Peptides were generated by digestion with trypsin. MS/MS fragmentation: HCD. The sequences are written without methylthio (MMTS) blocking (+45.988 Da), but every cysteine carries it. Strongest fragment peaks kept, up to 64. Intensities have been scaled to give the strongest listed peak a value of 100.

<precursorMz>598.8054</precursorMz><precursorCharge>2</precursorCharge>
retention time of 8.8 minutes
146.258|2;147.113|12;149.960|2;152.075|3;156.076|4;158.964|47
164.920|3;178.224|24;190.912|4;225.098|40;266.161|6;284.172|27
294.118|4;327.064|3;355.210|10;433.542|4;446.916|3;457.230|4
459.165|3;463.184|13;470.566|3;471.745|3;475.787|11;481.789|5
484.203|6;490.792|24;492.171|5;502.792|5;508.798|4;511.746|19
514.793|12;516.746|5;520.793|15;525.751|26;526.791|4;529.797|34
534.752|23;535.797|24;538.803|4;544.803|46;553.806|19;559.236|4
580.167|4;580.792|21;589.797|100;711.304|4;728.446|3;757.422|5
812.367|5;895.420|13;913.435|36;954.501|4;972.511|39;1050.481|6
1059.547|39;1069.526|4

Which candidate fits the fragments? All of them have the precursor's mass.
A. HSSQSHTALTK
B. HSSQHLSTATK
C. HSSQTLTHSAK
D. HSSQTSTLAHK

Choice D, HSSQTSTLAHK. Matched fragment ions of the b and y series: 7 for A, 7 for B, 7 for C and 9 for D.

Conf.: almost certain
Peak assignments: y1 (147.113); b2 (225.098); y2-H2O (266.161); y2 (284.172); b3-H2O (294.118); y3 (355.210); b10-H2O++ (516.746); b10++ (525.751); parent-H2O++ (589.797); b7-H2O (711.304); y7 (757.422); b9-H2O (895.420); b9 (913.435); y9-H2O (954.501); y9 (972.511); y10 (1059.547)